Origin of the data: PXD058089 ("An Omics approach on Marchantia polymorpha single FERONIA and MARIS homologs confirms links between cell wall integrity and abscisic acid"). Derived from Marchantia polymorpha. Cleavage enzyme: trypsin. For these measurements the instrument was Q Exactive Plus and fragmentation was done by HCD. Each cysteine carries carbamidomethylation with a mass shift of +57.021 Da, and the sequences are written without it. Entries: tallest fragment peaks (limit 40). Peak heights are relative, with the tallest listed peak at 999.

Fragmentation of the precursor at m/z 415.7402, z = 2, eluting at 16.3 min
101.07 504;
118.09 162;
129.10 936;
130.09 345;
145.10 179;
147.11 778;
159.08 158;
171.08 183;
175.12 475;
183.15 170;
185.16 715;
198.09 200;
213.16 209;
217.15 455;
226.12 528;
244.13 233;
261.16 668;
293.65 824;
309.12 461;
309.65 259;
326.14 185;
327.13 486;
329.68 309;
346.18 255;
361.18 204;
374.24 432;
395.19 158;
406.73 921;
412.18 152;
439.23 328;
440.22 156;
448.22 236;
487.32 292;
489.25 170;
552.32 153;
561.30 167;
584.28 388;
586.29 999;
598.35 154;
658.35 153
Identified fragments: y1 +K (147.11), y2 +N (261.16), y3 +L (374.24), y4 +L (487.32), y1-H2O (129.10), y1-NH3 (130.09), y2-NH3 (244.13), y5-NH3 (598.35), b2-H2O (198.09), b3-H2O (326.14), b3-NH3 (327.13), b4-H2O (439.23), b4-NH3 (440.22), b5-H2O (552.32), a1 (101.07), parent-H2O^2 (406.73)
Best candidate: QSQLLNK
Confidence: confident, 99%
Mods: none; Chemical formula: C35H63N11O12; Monoisotopic mass: 829.4658 Da; Mass error: +0.1 ppm; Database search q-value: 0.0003; From protein: Porphobilinogen deaminase, chloroplastic (AXG93_3384s1810, A0A176WF11); Position in protein: 227-233; Measured neutral mass: 829.466 Da; Order not fixed by the main ion series: Q1-Q3
Probable co-eluting peptide: TAPLSEGR, 2+, precursor 415.72. Ions: y1 (175.12), y3 (361.18), y4 (448.22), y5 (561.30), y6 (658.35)